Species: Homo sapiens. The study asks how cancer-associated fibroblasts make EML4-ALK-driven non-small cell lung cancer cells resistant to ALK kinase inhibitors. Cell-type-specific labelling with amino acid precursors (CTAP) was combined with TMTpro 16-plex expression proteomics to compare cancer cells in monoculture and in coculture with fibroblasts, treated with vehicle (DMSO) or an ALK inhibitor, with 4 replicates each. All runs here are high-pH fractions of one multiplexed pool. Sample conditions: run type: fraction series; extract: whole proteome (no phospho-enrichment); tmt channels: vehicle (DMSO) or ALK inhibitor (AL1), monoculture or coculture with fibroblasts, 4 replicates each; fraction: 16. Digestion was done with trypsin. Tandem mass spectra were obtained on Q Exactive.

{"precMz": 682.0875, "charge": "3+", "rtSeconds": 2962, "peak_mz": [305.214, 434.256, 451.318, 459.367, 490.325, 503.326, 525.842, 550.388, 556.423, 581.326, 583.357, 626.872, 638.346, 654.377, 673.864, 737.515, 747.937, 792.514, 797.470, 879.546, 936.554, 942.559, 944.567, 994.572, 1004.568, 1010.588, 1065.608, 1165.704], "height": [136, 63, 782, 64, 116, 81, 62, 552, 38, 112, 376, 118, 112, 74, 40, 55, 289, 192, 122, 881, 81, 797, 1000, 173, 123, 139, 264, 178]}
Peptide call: [+304.2071]-K[+304.2071]LEADSLEVK[+304.2071] (very high, 99%)
Molecular formula: C73[13C]21H161N15[15N]6O27
Precursor error: +0.5 ppm
Assignments: 305.214 cleaved tag, 451.318 y1, 490.325 b3^2, 525.842 b4^2, 550.388 y2, 583.357 b5^2, 626.872 b6^2, 654.377 y9^2, 737.515 b1, 747.937 b8^2, 792.514 y4, 797.470 b9^2, 879.546 y5, 994.572 y6, 1065.608 y7, 1165.704 b5